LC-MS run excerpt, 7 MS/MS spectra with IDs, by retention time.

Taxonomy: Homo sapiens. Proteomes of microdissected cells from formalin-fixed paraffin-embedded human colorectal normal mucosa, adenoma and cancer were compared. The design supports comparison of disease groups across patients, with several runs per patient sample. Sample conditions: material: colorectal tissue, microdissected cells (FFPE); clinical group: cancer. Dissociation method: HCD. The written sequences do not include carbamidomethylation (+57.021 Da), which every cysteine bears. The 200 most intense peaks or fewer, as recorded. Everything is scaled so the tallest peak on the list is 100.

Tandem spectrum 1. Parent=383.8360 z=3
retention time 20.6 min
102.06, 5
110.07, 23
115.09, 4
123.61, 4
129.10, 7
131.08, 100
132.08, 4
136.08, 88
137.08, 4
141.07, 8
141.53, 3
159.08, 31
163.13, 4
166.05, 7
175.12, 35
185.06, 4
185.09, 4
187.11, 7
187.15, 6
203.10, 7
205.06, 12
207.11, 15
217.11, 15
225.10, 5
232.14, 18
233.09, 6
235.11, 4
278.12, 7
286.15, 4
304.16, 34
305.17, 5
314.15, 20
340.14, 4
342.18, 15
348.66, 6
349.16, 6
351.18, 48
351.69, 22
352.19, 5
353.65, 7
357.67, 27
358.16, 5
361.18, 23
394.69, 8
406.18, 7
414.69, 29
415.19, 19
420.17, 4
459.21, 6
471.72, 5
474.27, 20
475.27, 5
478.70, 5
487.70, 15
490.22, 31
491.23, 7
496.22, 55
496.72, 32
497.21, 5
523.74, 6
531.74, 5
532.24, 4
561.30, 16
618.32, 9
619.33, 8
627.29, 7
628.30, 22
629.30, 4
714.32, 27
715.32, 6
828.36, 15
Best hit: SAYNSHEEGR
Estimated probability: 99%
Cleavages seen: 9 of 9
Assigned peaks:
102.06: E immonium
110.07: H immonium
131.08: a2
136.08: Y immonium
137.08: Y immonium M+1
141.07: b2-H2O
159.08: b2
175.12: y1
207.11: int(AY-CO)
225.10: int(SH)
232.14: y2
235.11: int(AY)
278.12: int(YN)
314.15: y5(2+)
348.66: y6-H2O(2+)
357.67: y6(2+)
358.16: y6(2+) M+1
361.18: y3
414.69: y7(2+)
415.19: y7(2+) M+1
487.70: y8-NH3(2+)
490.22: y4
491.23: y4 M+1
496.22: y8(2+)
496.72: y8(2+) M+1
497.21: y8(2+) M+2
531.74: y9(2+)
532.24: y9(2+) M+1
627.29: y5
714.32: y6
715.32: y6 M+1
828.36: y7

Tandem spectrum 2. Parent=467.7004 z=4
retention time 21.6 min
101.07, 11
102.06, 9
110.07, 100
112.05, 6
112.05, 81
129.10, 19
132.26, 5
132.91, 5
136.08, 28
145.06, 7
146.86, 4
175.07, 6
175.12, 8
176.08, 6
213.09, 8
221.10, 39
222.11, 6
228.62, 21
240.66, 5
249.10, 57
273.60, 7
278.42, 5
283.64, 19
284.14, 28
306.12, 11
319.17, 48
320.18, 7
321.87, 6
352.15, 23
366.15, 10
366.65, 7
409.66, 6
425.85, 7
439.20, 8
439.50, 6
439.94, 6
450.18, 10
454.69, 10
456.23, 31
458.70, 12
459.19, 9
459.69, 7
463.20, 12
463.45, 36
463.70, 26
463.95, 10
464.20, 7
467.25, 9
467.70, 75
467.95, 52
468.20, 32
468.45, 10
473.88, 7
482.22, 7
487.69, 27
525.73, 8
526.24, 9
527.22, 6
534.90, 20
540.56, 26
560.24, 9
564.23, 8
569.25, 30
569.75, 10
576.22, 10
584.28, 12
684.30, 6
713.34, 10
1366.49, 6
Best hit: (pyro)-QHGSGSGHSSSYEQHGSR
Estimated probability: 99%
Cleavages seen: 11 of 17
Assigned peaks:
101.07: Q immonium
102.06: E immonium
110.07: H immonium
136.08: Y immonium
145.06: int(GS)
175.07: int(SS)
175.12: y1
221.10: a2
222.11: a2 M+1
228.62: y4(2+)
249.10: b2
283.64: y5-H2O(2+)
284.14: y5-NH3(2+)
306.12: b3
319.17: y3
320.18: y3 M+1
366.15: b8(2+)
366.65: b8(2+) M+1
409.66: b9(2+)
439.20: y4-NH3
450.18: b5
456.23: y4
463.20: precursor-H2O(4+)
463.45: precursor-NH3(4+)
463.70: precursor-NH3(4+) M+1
463.95: precursor-NH3(4+) M+2
464.20: precursor-NH3(4+) M+3
467.70: precursor(4+)
467.95: precursor(4+) M+1
468.20: precursor(4+) M+2
468.45: precursor(4+) M+3
482.22: y8(2+)
487.69: b11-H2O(2+)
525.73: y9(2+)
526.24: y9(2+) M+1
540.56: y16(3+)
560.24: y10-H2O(2+)
569.25: y10(2+)
576.22: b7-H2O
584.28: y5
713.34: y6

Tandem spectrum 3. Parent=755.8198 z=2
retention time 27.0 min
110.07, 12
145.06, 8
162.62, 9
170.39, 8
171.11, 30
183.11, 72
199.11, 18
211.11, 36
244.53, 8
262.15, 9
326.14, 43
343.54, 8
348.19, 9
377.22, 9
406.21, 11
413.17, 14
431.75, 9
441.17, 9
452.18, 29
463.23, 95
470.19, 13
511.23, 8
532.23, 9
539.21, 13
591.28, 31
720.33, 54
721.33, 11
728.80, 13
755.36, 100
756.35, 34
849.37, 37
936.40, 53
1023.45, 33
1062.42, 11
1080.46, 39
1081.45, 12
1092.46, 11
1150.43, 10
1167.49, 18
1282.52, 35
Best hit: (ac)-SVDSGSSEEQGGSSR
Estimated probability: 99%
Cleavages seen: 11 of 14
Assigned peaks:
211.11: b2-H2O
262.15: y2
326.14: b3-H2O
406.21: y4
413.17: b4-H2O
463.23: y5
470.19: b5-H2O
532.23: y11-NH3(2+)
591.28: y6
720.33: y7
721.33: y7 M+1
849.37: y8
936.40: y9
1023.45: y10
1080.46: y11
1167.49: y12
1282.52: y13

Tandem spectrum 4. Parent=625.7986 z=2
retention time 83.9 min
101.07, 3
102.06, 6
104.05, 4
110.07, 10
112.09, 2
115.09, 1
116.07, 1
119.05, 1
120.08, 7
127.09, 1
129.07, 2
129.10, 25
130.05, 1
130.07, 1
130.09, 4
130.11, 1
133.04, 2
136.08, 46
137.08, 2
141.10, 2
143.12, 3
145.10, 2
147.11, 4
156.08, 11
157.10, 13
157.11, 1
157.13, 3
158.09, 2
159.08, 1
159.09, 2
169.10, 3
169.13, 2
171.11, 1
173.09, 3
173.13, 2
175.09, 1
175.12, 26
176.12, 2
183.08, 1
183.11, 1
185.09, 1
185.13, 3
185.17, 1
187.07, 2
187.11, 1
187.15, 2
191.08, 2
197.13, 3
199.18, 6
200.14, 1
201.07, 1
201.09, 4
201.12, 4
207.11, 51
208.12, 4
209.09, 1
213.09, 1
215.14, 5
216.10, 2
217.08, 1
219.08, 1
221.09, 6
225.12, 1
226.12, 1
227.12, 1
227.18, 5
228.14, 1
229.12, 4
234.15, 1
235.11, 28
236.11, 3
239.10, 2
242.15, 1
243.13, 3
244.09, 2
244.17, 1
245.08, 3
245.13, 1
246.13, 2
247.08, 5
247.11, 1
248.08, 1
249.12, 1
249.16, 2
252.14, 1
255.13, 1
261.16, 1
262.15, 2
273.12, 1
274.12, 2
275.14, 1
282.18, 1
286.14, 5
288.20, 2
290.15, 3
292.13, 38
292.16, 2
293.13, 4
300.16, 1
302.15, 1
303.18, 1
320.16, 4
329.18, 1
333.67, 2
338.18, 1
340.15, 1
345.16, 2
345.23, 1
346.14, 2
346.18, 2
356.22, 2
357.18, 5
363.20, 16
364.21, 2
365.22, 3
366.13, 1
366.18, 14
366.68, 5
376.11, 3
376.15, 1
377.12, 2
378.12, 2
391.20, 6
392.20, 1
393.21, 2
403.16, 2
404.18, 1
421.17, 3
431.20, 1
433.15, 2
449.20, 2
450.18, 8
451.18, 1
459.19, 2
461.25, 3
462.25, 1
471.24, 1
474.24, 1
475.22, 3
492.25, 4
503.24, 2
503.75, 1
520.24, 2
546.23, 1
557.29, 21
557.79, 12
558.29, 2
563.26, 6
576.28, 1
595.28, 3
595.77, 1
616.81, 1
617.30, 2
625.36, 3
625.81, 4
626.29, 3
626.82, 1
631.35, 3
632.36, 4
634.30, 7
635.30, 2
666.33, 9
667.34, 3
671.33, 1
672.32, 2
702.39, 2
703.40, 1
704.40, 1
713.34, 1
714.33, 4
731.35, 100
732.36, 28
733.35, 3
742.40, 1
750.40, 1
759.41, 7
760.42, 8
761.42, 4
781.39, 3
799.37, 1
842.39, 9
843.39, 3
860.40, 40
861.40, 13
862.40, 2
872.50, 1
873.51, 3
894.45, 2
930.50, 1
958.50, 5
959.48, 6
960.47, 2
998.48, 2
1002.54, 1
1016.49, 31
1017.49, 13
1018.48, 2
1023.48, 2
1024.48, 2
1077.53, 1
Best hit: AYGVEPALCDR
Estimated probability: 99%
Cleavages seen: 9 of 10
Assigned peaks:
102.06: E immonium
112.09: R-NH3 immonium
129.10: int(GV-CO)
133.04: C(cam) immonium
136.08: Y immonium
137.08: Y immonium M+1
141.10: int(PA-CO)
157.10: int(GV)
157.11: y1-H2O
157.13: int(AL-CO)
158.09: y1-NH3
169.10: int(PA)
175.12: y1
176.12: y1 M+1
185.13: int(AL)
201.12: int(VE-CO)
207.11: a2
208.12: a2 M+1
221.09: int(YG)
229.12: int(VE)
235.11: b2
236.11: b2 M+1
246.13: int(LC-CO)
273.12: y2-NH3
274.12: int(LC)
282.18: int(PAL)
286.14: int(GVE)
290.15: y2
292.13: b3
293.13: b3 M+1
320.16: int(YGV)
345.16: int(ALC)
363.20: a4
364.21: a4 M+1
366.18: y6(2+)
366.68: y6(2+) M+1
391.20: b4
392.20: b4 M+1
433.15: y3-NH3
449.20: int(YGVE)
450.18: y3
451.18: y3 M+1
492.25: a5
520.24: b5
546.23: y4-NH3
563.26: y4
634.30: y5
635.30: y5 M+1
713.34: y6-H2O
714.33: y6-NH3
731.35: y6
732.36: y6 M+1
733.35: y6 M+2
842.39: y7-H2O
843.39: y7-H2O M+1
860.40: y7
861.40: y7 M+1
862.40: y7 M+2
998.48: y9-H2O
1016.49: y9
1017.49: y9 M+1

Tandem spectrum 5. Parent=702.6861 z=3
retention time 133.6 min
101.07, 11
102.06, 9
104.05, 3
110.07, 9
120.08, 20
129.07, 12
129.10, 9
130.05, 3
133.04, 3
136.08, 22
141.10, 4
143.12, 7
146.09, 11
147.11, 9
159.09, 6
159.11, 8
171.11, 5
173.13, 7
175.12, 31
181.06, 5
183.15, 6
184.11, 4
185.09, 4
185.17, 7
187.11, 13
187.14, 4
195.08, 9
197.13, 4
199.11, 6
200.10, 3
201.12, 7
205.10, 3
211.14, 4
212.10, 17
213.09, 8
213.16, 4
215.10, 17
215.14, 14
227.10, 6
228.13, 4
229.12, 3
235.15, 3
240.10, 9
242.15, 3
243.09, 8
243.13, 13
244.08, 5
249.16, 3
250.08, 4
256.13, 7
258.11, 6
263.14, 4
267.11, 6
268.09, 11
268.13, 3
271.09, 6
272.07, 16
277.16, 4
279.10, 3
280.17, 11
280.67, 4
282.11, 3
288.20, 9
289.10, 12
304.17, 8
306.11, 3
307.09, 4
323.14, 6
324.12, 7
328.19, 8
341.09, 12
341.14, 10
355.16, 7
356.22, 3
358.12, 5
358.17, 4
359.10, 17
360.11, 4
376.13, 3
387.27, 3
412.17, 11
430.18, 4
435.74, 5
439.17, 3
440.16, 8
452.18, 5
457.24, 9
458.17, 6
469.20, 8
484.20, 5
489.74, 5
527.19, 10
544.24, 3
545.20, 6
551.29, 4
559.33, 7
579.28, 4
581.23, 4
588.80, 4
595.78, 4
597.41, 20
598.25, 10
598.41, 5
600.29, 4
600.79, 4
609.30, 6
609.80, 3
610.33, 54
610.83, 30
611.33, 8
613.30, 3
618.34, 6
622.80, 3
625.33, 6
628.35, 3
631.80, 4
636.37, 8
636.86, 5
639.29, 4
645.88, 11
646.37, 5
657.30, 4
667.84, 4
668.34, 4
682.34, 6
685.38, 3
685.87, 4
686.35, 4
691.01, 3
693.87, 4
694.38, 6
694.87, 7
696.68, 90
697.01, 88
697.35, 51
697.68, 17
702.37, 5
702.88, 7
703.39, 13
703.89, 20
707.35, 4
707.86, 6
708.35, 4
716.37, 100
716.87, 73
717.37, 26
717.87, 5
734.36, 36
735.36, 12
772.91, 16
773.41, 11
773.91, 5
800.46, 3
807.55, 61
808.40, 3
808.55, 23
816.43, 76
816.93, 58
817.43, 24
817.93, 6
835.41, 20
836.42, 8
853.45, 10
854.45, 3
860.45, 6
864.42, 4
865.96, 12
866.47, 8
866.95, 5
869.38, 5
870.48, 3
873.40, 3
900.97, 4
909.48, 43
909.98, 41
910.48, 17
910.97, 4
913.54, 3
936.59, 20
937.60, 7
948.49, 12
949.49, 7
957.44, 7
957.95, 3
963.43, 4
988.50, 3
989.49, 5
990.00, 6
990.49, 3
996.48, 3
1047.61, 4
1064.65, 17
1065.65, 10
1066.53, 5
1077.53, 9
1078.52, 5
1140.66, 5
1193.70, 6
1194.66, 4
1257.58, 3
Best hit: QCSVSLPDTTFPVDRVER
Estimated probability: 99%
Cleavages seen: 12 of 17
Assigned peaks:
101.07: a1
102.06: E immonium
120.08: F immonium
133.04: C(cam) immonium
159.11: int(SV-CO)
173.13: int(SL-CO)
175.12: y1
183.15: int(LP-CO)
185.09: int(PD-CO)
187.11: int(SV)
197.13: int(PV)
201.12: int(SL)
211.14: int(LP)
213.09: int(PD)
215.10: int(VD)
229.12: int(VE)
271.09: b2-H2O
272.07: b2-NH3
280.17: y4(2+)
280.67: y4(2+) M+1
289.10: b2
304.17: y2
358.12: b3-H2O
359.10: b3-NH3
360.11: b3-NH3 M+1
376.13: b3
435.74: y7(2+)
458.17: b4-NH3
545.20: b5-NH3
551.29: y9-NH3(2+)
559.33: y4
610.33: y10(2+)
610.83: y10(2+) M+1
611.33: y10(2+) M+2
657.30: b6-H2O
667.84: y11(2+)
668.34: y11(2+) M+1
696.68: precursor-H2O(3+)
697.01: precursor-H2O(3+) M+1
697.35: precursor-H2O(3+) M+2
697.68: precursor-H2O(3+) M+3
707.86: y12-NH3(2+)
708.35: y12-NH3(2+) M+1
716.37: y12(2+)
716.87: y12(2+) M+1
717.37: y12(2+) M+2
717.87: y12(2+) M+3
772.91: y13(2+)
773.41: y13(2+) M+1
773.91: y13(2+) M+2
816.43: y14(2+)
816.93: y14(2+) M+1
817.43: y14(2+) M+2
817.93: y14(2+) M+3
853.45: y7-NH3
865.96: y15(2+)
866.47: y15(2+) M+1
869.38: b8-H2O
870.48: y7
900.97: y16-NH3(2+)
909.48: y16(2+)
909.98: y16(2+) M+1
910.48: y16(2+) M+2
989.49: y17(2+)
990.00: y17(2+) M+1

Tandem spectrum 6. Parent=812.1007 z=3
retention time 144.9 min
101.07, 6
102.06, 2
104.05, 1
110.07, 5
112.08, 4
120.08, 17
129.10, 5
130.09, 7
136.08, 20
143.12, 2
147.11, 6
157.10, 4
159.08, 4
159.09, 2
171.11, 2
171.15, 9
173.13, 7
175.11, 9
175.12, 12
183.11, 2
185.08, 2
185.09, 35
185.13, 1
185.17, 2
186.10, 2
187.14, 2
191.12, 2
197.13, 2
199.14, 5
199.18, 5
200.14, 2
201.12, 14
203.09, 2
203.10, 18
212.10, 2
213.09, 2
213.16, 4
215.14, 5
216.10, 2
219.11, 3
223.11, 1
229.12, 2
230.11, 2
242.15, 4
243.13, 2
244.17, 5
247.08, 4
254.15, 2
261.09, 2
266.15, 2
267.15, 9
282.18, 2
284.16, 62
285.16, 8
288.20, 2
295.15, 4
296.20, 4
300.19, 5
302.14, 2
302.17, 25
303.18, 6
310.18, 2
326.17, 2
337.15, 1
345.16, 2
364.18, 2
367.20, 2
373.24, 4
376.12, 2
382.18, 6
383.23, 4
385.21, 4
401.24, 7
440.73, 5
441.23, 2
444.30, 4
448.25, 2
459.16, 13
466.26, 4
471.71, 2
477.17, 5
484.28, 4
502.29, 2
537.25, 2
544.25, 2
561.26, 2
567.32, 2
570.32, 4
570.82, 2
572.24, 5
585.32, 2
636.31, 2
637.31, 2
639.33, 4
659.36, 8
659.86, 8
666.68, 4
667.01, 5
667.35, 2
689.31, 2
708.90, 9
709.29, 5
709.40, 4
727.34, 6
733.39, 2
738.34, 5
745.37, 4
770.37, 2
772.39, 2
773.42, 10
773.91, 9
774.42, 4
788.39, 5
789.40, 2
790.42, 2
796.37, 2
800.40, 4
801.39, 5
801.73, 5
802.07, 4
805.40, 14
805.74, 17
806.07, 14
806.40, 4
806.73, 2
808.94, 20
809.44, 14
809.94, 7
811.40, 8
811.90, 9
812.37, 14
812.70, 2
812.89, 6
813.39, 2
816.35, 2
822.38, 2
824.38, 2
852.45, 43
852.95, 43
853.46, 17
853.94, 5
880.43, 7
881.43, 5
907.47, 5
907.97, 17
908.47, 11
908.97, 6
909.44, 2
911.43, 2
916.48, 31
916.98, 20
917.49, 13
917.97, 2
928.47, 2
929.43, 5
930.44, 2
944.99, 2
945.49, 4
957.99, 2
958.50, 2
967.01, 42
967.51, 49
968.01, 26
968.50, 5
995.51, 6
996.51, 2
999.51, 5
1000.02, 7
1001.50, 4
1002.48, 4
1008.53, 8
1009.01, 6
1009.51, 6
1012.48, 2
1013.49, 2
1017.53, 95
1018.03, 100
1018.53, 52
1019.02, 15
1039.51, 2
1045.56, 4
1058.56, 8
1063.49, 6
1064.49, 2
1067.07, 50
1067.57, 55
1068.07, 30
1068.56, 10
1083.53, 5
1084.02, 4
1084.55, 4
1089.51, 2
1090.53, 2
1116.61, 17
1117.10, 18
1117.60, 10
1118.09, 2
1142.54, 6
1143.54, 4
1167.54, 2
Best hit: TTVVTTQSAEVGAAETTLTELRR
Estimated probability: 99%
Cleavages seen: 12 of 22
Assigned peaks:
101.07: Q immonium
102.06: E immonium
129.10: int(VG-CO)
157.10: int(VG)
159.08: int(SA)
171.15: int(VV-CO)
173.13: int(TV-CO)
175.11: a2
175.12: y1
183.11: int(TV-H2O)
185.09: b2-H2O
186.10: b2-H2O M+1
187.14: int(TL-CO)
197.13: int(TL-H2O)
199.14: int(VV)
201.12: int(TV)
203.10: b2
212.10: int(TQ-H2O)
215.14: int(TL)
216.10: int(QS)
229.12: int(EV)
230.11: int(TQ)
243.13: int(EL)
282.18: int(TVV-H2O)
284.16: b3-H2O
285.16: b3-H2O M+1
300.19: int(TVV)
302.17: b3
303.18: b3 M+1
373.24: a4
383.23: b4-H2O
401.24: b4
444.30: y3
484.28: b5-H2O
502.29: b5
585.32: b6-H2O
659.36: y12(2+)
659.86: y12(2+) M+1
708.90: y13(2+)
709.40: y13(2+) M+1
773.42: y14(2+)
801.39: b8-NH3
808.94: y15(2+)
809.44: y15(2+) M+1
809.94: y15(2+) M+2
852.45: y16(2+)
852.95: y16(2+) M+1
853.46: y16(2+) M+2
907.97: y17-NH3(2+)
908.47: y17-NH3(2+) M+1
908.97: y17-NH3(2+) M+2
916.48: y17(2+)
916.98: y17(2+) M+1
917.49: y17(2+) M+2
967.01: y18(2+)
967.51: y18(2+) M+1
968.01: y18(2+) M+2
1008.53: y19-H2O(2+)
1009.01: y19-NH3(2+)
1009.51: y19-NH3(2+) M+1
1017.53: y19(2+)
1018.03: y19(2+) M+1
1018.53: y19(2+) M+2
1019.02: y19(2+) M+3
1058.56: y20-NH3(2+)
1067.07: y20(2+)
1067.57: y20(2+) M+1
1068.07: y20(2+) M+2
1068.56: y20(2+) M+3
1116.61: y21(2+)
1117.10: y21(2+) M+1
1117.60: y21(2+) M+2

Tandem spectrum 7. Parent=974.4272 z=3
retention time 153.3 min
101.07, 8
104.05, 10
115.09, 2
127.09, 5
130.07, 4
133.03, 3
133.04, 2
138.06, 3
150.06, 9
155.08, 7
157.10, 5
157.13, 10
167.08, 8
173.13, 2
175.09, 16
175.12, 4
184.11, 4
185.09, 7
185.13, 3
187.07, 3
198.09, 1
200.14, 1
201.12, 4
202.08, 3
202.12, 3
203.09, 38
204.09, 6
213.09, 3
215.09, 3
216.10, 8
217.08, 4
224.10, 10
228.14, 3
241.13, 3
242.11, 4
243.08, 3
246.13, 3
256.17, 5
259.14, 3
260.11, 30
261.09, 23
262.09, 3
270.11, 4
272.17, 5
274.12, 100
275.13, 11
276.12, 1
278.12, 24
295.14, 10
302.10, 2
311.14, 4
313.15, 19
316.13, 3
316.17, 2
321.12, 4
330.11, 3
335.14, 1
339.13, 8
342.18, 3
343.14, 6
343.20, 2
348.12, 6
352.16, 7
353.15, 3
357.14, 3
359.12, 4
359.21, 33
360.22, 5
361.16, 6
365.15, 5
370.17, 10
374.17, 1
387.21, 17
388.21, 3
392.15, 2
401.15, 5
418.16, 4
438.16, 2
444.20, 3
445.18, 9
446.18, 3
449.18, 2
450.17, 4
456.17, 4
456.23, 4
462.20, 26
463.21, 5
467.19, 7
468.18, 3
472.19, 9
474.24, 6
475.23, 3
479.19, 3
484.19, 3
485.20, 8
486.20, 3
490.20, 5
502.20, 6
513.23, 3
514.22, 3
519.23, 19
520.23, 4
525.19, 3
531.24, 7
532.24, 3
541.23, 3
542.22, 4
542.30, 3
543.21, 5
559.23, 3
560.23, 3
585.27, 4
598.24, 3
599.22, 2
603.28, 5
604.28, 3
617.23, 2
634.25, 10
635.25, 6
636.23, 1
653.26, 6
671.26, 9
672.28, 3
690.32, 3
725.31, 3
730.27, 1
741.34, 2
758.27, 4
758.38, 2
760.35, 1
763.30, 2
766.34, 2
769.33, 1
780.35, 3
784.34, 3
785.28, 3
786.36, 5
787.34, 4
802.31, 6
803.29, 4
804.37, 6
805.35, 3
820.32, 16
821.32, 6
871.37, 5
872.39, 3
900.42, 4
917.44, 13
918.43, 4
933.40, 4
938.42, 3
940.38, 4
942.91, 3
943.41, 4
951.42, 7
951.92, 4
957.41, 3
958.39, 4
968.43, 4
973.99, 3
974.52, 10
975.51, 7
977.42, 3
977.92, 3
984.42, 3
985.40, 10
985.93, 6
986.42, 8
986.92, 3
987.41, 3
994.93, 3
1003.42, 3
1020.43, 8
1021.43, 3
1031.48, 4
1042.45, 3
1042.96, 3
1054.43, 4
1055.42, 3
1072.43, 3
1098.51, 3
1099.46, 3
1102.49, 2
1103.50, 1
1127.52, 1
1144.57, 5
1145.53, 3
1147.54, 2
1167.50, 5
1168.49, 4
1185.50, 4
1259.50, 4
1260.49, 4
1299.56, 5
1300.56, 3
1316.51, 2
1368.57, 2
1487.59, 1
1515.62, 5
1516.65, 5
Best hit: MAAISESNINLCGSHCGVSIGEDGPSQM
Estimated probability: 99%
Cleavages seen: 19 of 27
Assigned peaks:
101.07: Q immonium
104.05: M immonium
127.09: int(GP-CO)
133.04: C(cam) immonium
150.06: y1
155.08: int(GP)
157.10: int(GV)
157.13: int(AI-CO)
167.08: int(PS-H2O)
173.13: int(IS-CO)
175.09: a2
185.09: int(PS)
185.13: int(AI)
187.07: int(GE)
198.09: int(SQ-H2O)
200.14: int(NI-CO)
201.12: int(IS)
202.08: int(SN)
203.09: b2
204.09: b2 M+1
216.10: int(SQ)
217.08: int(SE)
224.10: int(GPS-H2O)
228.14: int(NI)
242.11: int(GPS)
246.13: a3
256.17: int(AAI)
260.11: y2-H2O
261.09: y2-NH3
262.09: y2-NH3 M+1
270.11: int(DGP)
274.12: b3
275.13: b3 M+1
278.12: y2
295.14: int(PSQ-H2O)
313.15: int(PSQ)
343.20: int(AAIS)
348.12: y3-NH3
357.14: int(DGPS)
359.12: int(GEDG)
359.21: a4
360.22: a4 M+1
365.15: y3
370.17: int(GPSQ)
387.21: b4
388.21: b4 M+1
418.16: int(SESN)
444.20: y4-H2O
445.18: y4-NH3
446.18: y4-NH3 M+1
456.23: b5-H2O
462.20: y4
463.21: y4 M+1
474.24: b5
502.20: y5-NH3
519.23: y5
520.23: y5 M+1
585.27: b6-H2O
603.28: b6
604.28: b6 M+1
617.23: y6-NH3
634.25: y6
690.32: b7
763.30: y7
787.34: b8-NH3
802.31: y8-H2O
803.29: y8-NH3
820.32: y8
821.32: y8 M+1
900.42: b9-NH3
917.44: b9
933.40: y9
942.91: b18-NH3(2+)
943.41: b18-NH3(2+) M+1
951.42: b18(2+)
951.92: b18(2+) M+1
968.43: precursor-H2O(3+)
985.93: b19-H2O(2+)
1003.42: y10-NH3
1020.43: y10
1021.43: y10 M+1
1031.48: b10
1144.57: b11